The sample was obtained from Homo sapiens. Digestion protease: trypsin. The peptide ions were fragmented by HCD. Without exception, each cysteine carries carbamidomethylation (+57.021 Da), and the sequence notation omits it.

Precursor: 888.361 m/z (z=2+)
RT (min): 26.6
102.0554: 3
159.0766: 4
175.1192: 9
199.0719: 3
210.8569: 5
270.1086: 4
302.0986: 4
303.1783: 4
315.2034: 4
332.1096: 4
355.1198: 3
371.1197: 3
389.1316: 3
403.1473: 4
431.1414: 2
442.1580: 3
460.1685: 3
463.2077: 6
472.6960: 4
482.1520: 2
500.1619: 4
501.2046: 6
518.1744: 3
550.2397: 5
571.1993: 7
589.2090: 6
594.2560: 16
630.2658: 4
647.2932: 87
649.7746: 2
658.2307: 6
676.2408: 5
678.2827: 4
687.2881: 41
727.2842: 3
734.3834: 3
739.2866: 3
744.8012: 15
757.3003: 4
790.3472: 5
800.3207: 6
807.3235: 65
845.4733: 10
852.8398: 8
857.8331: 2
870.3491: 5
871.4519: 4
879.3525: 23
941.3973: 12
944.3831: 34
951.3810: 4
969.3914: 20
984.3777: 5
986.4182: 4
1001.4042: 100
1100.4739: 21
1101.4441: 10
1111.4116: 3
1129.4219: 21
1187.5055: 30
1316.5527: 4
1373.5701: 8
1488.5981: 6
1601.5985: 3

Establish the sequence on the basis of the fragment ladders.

The 2+ precursor at m/z 888.361 corresponds to a neutral mass of 1774.707 Da.

y-ion ladder, read starting at the C-terminus, from H2O plus a proton (19.018):
y1 175.1192: +156.1014 = R
y2 303.1783: +128.0591 = Q
y3 463.2077: +160.0294 = C(+57.02)
y4 550.2397: +87.0320 = S
y5 647.2932: +97.0535 = P
y6 807.3235: +160.0303 = C(+57.02)
y7 944.3831: +137.0596 = H
y8 1001.4042: +57.0211 = G
y9 1100.4739: +99.0697 = V
y10 1187.5055: +87.0316 = S
y11 1316.5527: +129.0472 = E
y12 1373.5701: +57.0174 = G
y13 1488.5981: +115.0280 = D
End of the y ladder to MH+: 287.12 = perhaps T + W (order unknown)

b series read N-terminus first; origin at a proton (1.007):
b2 159.0766: +158.0693 = perhaps A + S, or G + T (order unknown)
b4 403.1473: +244.0707 = perhaps D + E, or M(+15.99) + P (order unknown)
b5 460.1685: +57.0212 = G
b6 589.2090: +129.0405 = E
b7 676.2408: +87.0318 = S
b(n) 969.3914: +293.1506 = perhaps H + R (order unknown)
b(n) 1129.4219: +160.0305 = C(+57.02)
b(n) 1601.5985: +472.1766 = a stretch of undetermined residues
Gap between the last b ion and the whole peptide (MH+, less water): 156.11 = R

Between the cleavages of b 159.0766 and y 1488.5981, by the precursor mass: 129.05 = E

These steps get as far as <158.0693>EDGESVGHCPSCQR, leaving the gaps open.

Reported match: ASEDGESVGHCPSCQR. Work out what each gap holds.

AS weighs 158.069, for the gap of 158.0693.
Calculated mass 1774.700 Da; observed 1774.707 Da.

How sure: 0.99
Fragment assignments:
102.0554: immonium E
159.0766: b2
175.1192: y1
270.1086: b3-H2O
302.0986: EDG internal
303.1783: y2
332.1096: SED internal
355.1198: GHC internal
389.1316: SEDG internal
403.1473: b4
431.1414: EDGE internal
442.1580: b5-H2O
460.1685: b5
463.2077: y3
501.2046: y8²⁺
550.2397: y4
571.1993: b6-H2O
589.2090: b6
594.2560: y10²⁺
630.2658: y5-NH3
647.2932: y5
649.7746: y11-H2O²⁺
658.2307: b7-H2O
676.2408: b7
678.2827: y12-H2O²⁺
687.2881: y12²⁺
744.8012: y13²⁺
757.3003: b8-H2O
800.3207: y14-H2O²⁺
807.3235: y6
852.8398: y15²⁺
879.3525: parent-H2O²⁺
941.3973: a10
944.3831: y7
951.3810: b10-H2O
969.3914: b10
984.3777: y8-NH3
1001.4042: y8
1100.4739: y9
1111.4116: b11-H2O
1129.4219: b11
1187.5055: y10
1316.5527: y11
1373.5701: y12
1488.5981: y13
1601.5985: b15